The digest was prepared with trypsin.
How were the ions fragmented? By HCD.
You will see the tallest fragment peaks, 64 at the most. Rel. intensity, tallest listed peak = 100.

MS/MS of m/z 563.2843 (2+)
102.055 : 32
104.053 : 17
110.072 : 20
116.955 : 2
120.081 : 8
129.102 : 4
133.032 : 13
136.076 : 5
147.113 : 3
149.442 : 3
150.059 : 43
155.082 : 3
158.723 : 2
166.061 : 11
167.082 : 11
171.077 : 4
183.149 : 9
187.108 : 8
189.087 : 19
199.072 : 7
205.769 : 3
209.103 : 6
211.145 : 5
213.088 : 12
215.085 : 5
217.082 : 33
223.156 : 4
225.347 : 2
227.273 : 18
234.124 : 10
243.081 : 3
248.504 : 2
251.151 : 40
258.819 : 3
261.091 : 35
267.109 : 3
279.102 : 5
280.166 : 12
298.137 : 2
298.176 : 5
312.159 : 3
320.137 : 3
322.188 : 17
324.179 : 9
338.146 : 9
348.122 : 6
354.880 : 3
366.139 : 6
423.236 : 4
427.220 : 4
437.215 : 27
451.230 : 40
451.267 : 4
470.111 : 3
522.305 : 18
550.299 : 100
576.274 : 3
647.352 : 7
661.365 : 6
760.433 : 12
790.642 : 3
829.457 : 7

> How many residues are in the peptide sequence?
10 amino acid residues.

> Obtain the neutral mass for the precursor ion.
Neutral mass: 1124.554 Da; formula: (m/z − 1.00728) × 2.

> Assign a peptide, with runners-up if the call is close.
1. IHAEVPLSEM (very strong, 99%)

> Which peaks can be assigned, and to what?
102.055 immonium E | 104.053 immonium M | 110.072 immonium H | 150.059 y(1) | 183.149 PL-CO internal | 189.087 SE-CO internal | 199.072 SE-H2O internal | 209.103 HA internal | 211.145 PL internal | 217.082 SE internal | 223.156 a(2) | 251.151 b(2) | 261.091 y(2)-H2O | 279.102 y(2) | 280.166 PLS-H2O internal | 298.176 PLS internal | 320.137 HAE-H2O internal | 322.188 b(3) | 324.179 b(6)++ | 338.146 HAE internal | 348.122 y(3)-H2O | 423.236 a(4) | 427.220 PLSE internal | 437.215 HAEV internal | 451.230 b(4) | 522.305 a(5) | 550.299 b(5) | 576.274 y(5) | 647.352 b(6) | 760.433 b(7) | 829.457 b(8)-H2O